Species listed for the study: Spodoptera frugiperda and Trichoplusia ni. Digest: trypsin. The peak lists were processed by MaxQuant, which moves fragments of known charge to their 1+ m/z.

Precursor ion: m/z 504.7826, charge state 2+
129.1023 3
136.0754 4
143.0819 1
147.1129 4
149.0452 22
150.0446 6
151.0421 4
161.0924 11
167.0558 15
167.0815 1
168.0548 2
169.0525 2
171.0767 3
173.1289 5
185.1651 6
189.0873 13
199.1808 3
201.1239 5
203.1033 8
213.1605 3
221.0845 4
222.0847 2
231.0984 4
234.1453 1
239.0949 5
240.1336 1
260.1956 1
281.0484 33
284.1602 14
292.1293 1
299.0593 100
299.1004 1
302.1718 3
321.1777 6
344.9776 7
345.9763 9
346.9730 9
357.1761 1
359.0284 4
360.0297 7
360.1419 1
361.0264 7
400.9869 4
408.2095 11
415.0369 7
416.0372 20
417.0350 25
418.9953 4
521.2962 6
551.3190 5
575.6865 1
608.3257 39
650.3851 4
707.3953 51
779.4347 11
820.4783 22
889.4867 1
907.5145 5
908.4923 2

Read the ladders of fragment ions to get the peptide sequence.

The precursor has m/z 504.7826 and charge 2+, which gives a neutral mass of 1007.551 Da.

y ions, from the C-terminus, starting at water plus a proton (19.018):
y1 147.1129: +128.0951 = K
y2 234.1453: +87.0324 = S
y3 321.1777: +87.0324 = S
y4 408.2095: +87.0318 = S
y5 521.2962: +113.0867 = L/I
y6 608.3257: +87.0295 = S
y7 707.3953: +99.0696 = V
y8 820.4783: +113.0830 = L/I
y9 907.5145: +87.0362 = S
Last y ion to whole peptide (MH+): 101.04 = T

b-ion ladder, read starting at the N-terminus, from a single proton (1.007):
b2 189.0873: +188.0800 = a gap that fits G + M, or S + T (order open)
b3 302.1718: +113.0845 = L/I

Result: TSIVSISSSK, 1007.550 Da (calculated). Caveat: nothing in these steps tells L from I.

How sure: 99%
Peak assignments: 129.1023 -> y1-H2O+; 147.1129 -> y1+; 161.0924 -> a2+; 171.0767 -> b2-H2O+; 189.0873 -> b2+; 234.1453 -> y2+; 284.1602 -> b3-H2O+; 302.1718 -> b3+; 321.1777 -> y3+; 408.2095 -> y4+; 521.2962 -> y5+; 608.3257 -> y6+; 707.3953 -> y7+; 820.4783 -> y8+; 907.5145 -> y9+